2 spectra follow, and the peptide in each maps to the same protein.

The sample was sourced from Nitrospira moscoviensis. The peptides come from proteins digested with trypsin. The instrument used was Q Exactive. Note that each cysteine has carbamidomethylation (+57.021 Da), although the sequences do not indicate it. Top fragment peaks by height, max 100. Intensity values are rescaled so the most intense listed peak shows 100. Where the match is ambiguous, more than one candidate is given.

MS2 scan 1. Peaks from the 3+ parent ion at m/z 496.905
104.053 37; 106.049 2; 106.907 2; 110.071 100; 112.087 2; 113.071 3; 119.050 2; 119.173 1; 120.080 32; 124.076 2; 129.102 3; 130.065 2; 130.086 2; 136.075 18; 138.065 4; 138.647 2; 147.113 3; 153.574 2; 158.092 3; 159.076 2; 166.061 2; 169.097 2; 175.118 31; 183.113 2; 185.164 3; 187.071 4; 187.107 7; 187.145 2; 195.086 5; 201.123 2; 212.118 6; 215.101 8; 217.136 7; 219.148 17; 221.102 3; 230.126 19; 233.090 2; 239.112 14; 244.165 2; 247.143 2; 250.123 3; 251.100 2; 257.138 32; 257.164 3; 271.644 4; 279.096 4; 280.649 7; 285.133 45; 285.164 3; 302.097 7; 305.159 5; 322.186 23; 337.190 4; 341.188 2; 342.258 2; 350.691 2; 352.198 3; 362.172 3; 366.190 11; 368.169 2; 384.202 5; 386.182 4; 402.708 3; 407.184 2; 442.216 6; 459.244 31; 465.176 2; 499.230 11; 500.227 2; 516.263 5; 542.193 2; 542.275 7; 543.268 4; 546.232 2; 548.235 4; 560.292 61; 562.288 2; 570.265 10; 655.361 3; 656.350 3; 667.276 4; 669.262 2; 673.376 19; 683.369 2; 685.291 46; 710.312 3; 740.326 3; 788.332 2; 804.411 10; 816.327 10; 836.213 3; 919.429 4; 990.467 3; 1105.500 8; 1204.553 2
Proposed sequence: HFVDADMLTHFR (99%)
Fragment matches:
  175.118 y1
  322.186 y2
  459.244 y3
  230.126 y3^2
  560.292 y4
  280.649 y4^2
  673.376 y5
  337.190 y5^2
  804.411 y6
  402.708 y6^2
  919.429 y7
  990.467 y8
  1105.500 y9
  285.133 b2
  384.202 b3
  499.230 b4
  570.265 b5
  685.291 b6
  816.327 b7
  158.092 y1-17
  305.159 y2-17
  442.216 y3-17
  542.275 y4-18
  543.268 y4-17
  271.644 y4-18^2
  655.361 y5-18
  656.350 y5-17
  366.190 b3-18
  667.276 b6-18
  257.138 a2
  788.332 a7
  159.076 int(DA-28)
  187.071 int(DA)
  187.107 int(VD-28)
  215.101 int(VD)
  219.148 int(FV-28)
  221.102 int(TH-18)
  239.112 int(TH)
  247.143 int(FV)
  302.097 int(DAD)
  352.198 int(LTH)
  362.172 int(FVD)
  368.169 int(THF-18)
  386.182 int(THF)
  104.053 imm. M
  110.071 imm. H
  112.087 imm. R-17
  120.080 imm. F

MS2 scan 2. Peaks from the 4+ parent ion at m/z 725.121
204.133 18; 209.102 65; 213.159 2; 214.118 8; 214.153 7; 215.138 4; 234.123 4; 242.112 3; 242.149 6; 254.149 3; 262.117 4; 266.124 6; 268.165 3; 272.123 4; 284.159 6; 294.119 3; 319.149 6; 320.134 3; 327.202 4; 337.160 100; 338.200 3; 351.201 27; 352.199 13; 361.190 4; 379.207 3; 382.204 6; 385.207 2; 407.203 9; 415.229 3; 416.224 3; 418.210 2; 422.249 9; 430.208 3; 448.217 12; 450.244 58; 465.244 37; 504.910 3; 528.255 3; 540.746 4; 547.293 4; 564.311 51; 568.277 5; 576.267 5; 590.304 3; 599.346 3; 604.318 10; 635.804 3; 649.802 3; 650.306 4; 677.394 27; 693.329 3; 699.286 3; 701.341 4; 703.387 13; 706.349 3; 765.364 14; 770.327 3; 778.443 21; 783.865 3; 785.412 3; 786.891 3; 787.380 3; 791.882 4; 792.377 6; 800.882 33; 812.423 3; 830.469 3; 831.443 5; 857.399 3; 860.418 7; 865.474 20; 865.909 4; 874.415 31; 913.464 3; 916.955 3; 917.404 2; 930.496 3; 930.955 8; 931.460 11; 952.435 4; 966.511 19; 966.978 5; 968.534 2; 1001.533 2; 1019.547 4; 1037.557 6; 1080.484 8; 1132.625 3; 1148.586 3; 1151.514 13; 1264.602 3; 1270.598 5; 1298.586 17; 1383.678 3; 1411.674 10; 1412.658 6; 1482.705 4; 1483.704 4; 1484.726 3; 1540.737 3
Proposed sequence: AHQIPGVQTCATHQAFLATSTIVNFGK (99%)
Fragment matches:
  204.133 y2
  351.201 y3
  465.244 y4
  564.311 y5
  677.394 y6
  778.443 y7
  865.474 y8
  1037.557 y10
  209.102 b2
  337.160 b3
  450.244 b4
  547.293 b5
  604.318 b6
  703.387 b7
  352.199 b7^2
  831.443 b8
  416.224 b8^2
  1264.602 b12
  701.341 b13^2
  765.364 b14^2
  800.882 b15^2
  874.415 b16^2
  930.955 b17^2
  448.217 y4-17
  1019.547 y10-18
  1132.625 y11-18
  319.149 b3-18
  320.134 b3-17
  791.882 b15-18^2
  792.377 b15-17^2
  865.909 b16-17^2
  422.249 a4
  213.159 int(IV)
  214.118 int(VN)
  214.153 int(QI-28)
  215.138 int(TI)
  234.123 int(NF-28)
  242.149 int(QI)
  254.149 int(PGV)
  262.117 int(NF)
  266.124 int(HQ)
  268.165 int(IPG)
  327.202 int(IVN)
  379.207 int(HQI)
  382.204 int(PGVQ)
  418.210 int(VNFG)
  931.460 b17^2 M+1

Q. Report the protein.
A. TniQ domain-containing protein (NITMOv2_0117, A0A0K2G7H6).

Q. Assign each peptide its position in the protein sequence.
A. HFVDADMLTHFR (87-98), AHQIPGVQTCATHQAFLATSTIVNFGK (148-174).

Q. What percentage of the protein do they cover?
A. The peptides include 39 of the 378 residues of the protein (10%).